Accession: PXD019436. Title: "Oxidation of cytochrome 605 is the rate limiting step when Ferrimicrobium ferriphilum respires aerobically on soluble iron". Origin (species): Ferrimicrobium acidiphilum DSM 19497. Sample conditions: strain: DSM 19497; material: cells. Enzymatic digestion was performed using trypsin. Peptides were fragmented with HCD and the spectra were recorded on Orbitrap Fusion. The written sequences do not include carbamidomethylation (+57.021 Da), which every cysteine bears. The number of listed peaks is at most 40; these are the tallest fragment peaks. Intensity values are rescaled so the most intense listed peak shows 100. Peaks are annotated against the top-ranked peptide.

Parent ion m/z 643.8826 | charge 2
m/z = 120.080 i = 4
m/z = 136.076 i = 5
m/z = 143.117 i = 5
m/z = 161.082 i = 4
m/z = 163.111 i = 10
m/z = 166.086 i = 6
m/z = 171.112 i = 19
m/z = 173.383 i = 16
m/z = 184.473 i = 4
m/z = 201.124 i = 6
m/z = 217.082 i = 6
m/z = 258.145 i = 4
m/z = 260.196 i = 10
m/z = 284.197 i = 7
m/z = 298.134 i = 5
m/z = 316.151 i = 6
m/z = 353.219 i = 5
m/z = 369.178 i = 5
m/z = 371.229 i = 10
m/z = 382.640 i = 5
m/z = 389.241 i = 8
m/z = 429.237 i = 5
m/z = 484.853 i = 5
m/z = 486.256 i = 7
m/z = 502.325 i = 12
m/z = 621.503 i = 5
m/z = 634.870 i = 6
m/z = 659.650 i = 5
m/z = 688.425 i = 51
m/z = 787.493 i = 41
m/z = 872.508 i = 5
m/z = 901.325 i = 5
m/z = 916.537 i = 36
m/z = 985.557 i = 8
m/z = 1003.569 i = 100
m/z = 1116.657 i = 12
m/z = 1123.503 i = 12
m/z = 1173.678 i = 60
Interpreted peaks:
mz,ion
260.196,y2 +IK
389.241,y3 +E
502.325,y4 +L
688.425,y6 +SV
787.493,y7 +V
916.537,y8 +E
1003.569,y9 +S
1116.657,y10 +L
1173.678,y11 +G
171.112,b2 +IG
284.197,b3 +L
371.229,b4 +S
985.557,y9-H2O
353.219,b4-H2O
143.117,a2
201.124,internal-LS
217.082,internal-SE
258.145,internal-GLS
316.151,internal-SEV
429.237,internal-LSEV
Best candidate: IGLSEVSVLEIK (0.99)
Modifications: none
Chemical formula: C58H103N13O19
Matched intensity: 78%
Cleavages seen: 9 of 11
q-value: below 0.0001
From protein: Putative oxidoreductase YdbC (ydbC1, A0A0D8FVS5)
Location: 157-168
Species: Ferrimicrobium acidiphilum
Precursor neutral mass: 1285.751 Da
Stretches of unproven order: S7-V8, I11-K12